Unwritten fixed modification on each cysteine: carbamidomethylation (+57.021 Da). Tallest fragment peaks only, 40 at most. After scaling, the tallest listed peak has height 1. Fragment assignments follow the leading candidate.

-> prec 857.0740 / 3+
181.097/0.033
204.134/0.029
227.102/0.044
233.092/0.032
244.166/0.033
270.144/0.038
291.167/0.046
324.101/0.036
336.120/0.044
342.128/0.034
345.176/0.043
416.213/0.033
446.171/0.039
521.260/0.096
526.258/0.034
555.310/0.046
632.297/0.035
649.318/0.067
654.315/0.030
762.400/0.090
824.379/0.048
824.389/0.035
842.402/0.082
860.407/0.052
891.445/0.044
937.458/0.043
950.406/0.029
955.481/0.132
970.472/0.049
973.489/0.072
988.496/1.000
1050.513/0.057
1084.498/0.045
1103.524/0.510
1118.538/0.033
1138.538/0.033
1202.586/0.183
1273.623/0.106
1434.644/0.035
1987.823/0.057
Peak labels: 988.496 y9; 1103.524 y10; 1202.586 y11; 955.481 b10-H2O; 1273.623 y12; 521.260 y5; 762.400 y7; 842.402 b9-H2O; 973.489 b10; 649.318 y6; 860.407 b9; 970.472 y9-H2O; 291.167 y3; 227.102 int. PE; 891.445 y8; 446.171 int. CAVD; 270.144 b3-H2O; 324.101 int. YC; 632.297 y6-NH3; 342.128 int. DPE; 526.258 b6-H2O; 1118.538 b11-H2O; 416.213 b4; 654.315 b7-H2O; 204.134 y2
Best candidate: TSVQGAQTSIYCAVDPELQTESGK
Probability correct: 99%
PTMs: only the fixed ones | Monoisotopic mass: 2568.2014 Da | Error: -0.5 ppm | Explained intensity: 83% | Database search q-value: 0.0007 | Protein: NADP-retinol dehydrogenase (rdh12l, A0A8M1N3S3) | Species: Danio rerio | Measured neutral mass: 2568.200 Da

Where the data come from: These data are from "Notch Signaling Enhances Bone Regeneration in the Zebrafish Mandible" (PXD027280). Biological source: Danio rerio. Experimental condition: material: regenerating mandible tissue. The digest was prepared with trypsin. Measurements were performed with Q Exactive HF as the instrument. These are deconvoluted peaks, so an ion of higher charge, the precursor included, can appear at its 1+ m/z.